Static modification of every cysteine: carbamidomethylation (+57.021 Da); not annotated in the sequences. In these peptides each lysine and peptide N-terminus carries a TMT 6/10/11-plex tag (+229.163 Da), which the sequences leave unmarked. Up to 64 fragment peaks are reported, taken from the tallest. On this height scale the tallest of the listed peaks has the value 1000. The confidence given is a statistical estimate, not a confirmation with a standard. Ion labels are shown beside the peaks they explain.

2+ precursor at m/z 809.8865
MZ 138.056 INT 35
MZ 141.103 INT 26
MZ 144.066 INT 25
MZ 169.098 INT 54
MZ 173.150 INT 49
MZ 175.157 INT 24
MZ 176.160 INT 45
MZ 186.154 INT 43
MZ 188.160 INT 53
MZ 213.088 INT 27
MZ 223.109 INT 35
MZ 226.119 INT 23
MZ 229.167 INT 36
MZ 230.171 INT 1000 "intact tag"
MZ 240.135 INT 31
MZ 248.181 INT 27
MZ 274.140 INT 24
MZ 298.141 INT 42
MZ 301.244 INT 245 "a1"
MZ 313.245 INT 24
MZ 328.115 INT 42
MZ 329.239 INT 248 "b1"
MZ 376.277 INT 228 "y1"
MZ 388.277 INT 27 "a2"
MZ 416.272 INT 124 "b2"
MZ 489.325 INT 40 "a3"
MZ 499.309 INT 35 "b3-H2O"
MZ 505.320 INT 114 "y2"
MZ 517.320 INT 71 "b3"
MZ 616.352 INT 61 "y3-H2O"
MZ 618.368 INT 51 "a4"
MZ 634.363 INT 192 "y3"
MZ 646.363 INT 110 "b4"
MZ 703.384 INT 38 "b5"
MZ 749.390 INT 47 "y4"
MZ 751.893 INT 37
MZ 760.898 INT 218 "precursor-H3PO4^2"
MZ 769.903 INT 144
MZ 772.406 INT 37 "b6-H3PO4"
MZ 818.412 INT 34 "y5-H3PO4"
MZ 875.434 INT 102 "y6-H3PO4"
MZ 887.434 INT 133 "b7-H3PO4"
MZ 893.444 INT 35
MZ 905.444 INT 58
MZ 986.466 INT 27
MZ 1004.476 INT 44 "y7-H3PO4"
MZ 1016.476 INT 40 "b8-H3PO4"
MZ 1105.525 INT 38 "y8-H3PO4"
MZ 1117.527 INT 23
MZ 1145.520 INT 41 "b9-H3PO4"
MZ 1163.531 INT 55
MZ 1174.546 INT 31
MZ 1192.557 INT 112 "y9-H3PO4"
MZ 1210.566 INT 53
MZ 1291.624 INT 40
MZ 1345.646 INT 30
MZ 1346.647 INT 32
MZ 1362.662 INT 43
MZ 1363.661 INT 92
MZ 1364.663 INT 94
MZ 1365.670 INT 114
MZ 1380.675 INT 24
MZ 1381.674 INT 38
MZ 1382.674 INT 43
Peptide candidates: {"VSTEGS[Phospho]DQ[Deamidated]EK": "99%"}
Elemental formula: C58[13C]8H110N13[15N]2O29P | Calculated monoisotopic mass: 1617.7541 Da | Explained intensity: 67% | Bond coverage: 9 of 9 | Source protein: Peptidyl-glycine alpha-amidating monooxygenase (Pam, P97467) | Residues: 947-956 | Species: Mus musculus

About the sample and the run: Species: Mus musculus.